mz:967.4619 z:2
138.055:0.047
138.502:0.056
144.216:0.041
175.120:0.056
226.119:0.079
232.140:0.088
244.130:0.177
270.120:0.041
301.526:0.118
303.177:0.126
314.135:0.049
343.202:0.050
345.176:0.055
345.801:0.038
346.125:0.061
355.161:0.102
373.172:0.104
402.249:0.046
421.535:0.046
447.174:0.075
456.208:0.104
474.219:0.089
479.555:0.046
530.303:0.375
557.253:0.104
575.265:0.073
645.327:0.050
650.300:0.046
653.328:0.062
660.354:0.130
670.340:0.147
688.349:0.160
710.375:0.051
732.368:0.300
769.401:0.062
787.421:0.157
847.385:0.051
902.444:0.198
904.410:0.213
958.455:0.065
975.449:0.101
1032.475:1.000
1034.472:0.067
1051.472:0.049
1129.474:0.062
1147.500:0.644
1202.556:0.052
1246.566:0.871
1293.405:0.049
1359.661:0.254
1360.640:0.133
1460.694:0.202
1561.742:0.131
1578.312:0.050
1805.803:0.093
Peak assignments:
y1	175.120
b2-H2O	226.119
y2	232.140
b2	244.130
y3	303.177
a3	345.176
int DET	346.125
b3-H2O	355.161
b3	373.172
y4	402.249
int DETT	447.174
b4-H2O	456.208
b4	474.219
y5	530.303
b5-H2O	557.253
b5	575.265
y6	645.327
a6	660.354
b6-H2O	670.340
b6	688.349
y7	732.368
b7-H2O	769.401
b7	787.421
y8	847.385
b8	902.444
y9	904.410
prec-H2O^2	958.455
y10	975.449
y11	1032.475
y12-H2O	1129.474
y12	1147.500
b12	1202.556
y13	1246.566
y14	1359.661
y15	1460.694
y16	1561.742
y18	1805.803
Interpretation: KDETTIVDGAGDSDQVAGR
How sure: confident, 99%
Alternative assignments: none found
Formula: C77H128N24O34; Bonds covered: 18 of 18; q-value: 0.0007; Termini: one end was not made by the enzyme; Residues whose order the peaks leave open: none

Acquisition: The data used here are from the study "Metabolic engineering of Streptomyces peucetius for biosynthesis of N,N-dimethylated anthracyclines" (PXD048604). Species sampled: Streptomyces peucetius subsp. caesius. Cleavage enzyme: trypsin. Run on Q Exactive HF, fragmented with HCD.